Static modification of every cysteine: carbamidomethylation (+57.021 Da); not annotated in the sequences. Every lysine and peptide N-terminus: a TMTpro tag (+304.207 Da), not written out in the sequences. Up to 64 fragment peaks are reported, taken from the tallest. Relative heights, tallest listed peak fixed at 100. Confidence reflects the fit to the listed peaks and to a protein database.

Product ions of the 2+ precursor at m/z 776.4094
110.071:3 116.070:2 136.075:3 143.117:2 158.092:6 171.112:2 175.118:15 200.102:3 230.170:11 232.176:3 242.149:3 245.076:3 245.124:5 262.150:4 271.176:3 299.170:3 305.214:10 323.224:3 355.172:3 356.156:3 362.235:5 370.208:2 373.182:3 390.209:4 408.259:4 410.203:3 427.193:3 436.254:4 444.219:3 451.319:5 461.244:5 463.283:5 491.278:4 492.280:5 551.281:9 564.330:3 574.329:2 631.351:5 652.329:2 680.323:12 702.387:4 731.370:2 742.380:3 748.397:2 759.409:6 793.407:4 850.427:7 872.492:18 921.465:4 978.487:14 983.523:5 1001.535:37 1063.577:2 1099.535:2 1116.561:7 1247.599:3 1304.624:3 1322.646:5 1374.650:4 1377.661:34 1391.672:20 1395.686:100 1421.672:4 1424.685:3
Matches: {"MDELGAGIAQSR": 0.99}
Modified residues: only the fixed ones | Molecular formula: C58[13C]7H111N17[15N]2O22S | Theoretical neutral mass: 1550.8047 Da | Error: -0.3 ppm | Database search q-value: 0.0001 | Protein match: E3 ubiquitin-protein ligase TRIM47 (Trim47, Q8C0E3) | Location: 243-254 | Species: Mus musculus | Observed mass: 1550.804 Da | Order not fixed by the main ion series: none
Explained peaks: y10 = 1001.535, y9 = 872.492, y1 = 175.118, b7 = 978.487, b3 = 680.323, tag ion = 305.214, b2 = 551.281, y11 = 1116.561, b5 = 850.427, y8 = 759.409, y1-NH3 = 158.092, y6 = 631.351, y2-NH3 = 245.124, y4 = 461.244, y10-H2O = 983.523, a1 = 408.259, b6 = 921.465, b4 = 793.407, b1 = 436.254, y2 = 262.150, y3 = 390.209, y7 = 702.387, internal AQ = 200.102, y3-NH3 = 373.182, internal DE = 245.076, y4-NH3 = 444.219, internal LGAG = 299.170, internal LGA = 242.149, y8-NH3 = 742.380, y5 = 574.329, internal LG = 171.112, a3 = 652.329, internal GIAQ = 370.208, y11-NH3 = 1099.535, internal LG-CO = 143.117

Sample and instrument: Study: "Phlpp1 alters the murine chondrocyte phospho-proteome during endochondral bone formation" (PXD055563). The sample under study is from Mus musculus. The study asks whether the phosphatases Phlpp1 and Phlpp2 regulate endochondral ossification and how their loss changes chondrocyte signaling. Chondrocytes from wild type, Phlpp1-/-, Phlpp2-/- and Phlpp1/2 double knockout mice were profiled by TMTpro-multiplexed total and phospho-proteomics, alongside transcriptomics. Digestion of the proteins employed trypsin. Acquisition was done on Orbitrap Fusion Lumos.